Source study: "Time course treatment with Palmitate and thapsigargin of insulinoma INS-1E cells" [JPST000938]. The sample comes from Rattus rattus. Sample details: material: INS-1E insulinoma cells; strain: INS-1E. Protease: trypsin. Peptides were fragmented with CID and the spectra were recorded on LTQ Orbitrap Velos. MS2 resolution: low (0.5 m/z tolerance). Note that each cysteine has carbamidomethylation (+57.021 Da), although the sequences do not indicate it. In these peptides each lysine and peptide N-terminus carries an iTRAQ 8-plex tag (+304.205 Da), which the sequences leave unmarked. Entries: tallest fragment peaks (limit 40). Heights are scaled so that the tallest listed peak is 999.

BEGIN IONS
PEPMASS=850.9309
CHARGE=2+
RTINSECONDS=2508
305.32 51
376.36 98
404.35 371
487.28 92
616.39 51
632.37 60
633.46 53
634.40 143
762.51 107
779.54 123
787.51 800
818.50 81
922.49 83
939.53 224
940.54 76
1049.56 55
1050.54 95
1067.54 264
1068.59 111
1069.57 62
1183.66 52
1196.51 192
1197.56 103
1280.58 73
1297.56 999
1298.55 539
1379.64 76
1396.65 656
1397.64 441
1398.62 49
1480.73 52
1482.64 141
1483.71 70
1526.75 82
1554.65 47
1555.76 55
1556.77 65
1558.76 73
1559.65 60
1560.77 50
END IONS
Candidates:
1) VTEQCFNTLER - confident, 99%
Calculated monoisotopic mass: 1699.8506 Da
Precursor error: -2.0 ppm
Bonds covered: 8 of 10
Protein match: Integrator complex subunit 10 (Ints10, A0ABK0M081)
Observed mass: 1699.847 Da
Order taken from the database: T8-E10
Annotation:
y10 1297.56
y10+i 1298.55
b1 404.35
y8 1067.54
y7 939.53
y9 1196.51
b3 634.40
y6 779.54
y8+i 1068.59
b4 762.51
y9+i 1197.56
a1 376.36
y8-NH3 1050.54
b2-H2O 487.28
b5 922.49
b10 1526.75
b9-H2O 1379.64
y7+i 940.54
y10-NH3 1280.58
b6 1069.57
y5 632.37
y8-H2O 1049.56
b7 1183.66
b3-H2O 616.39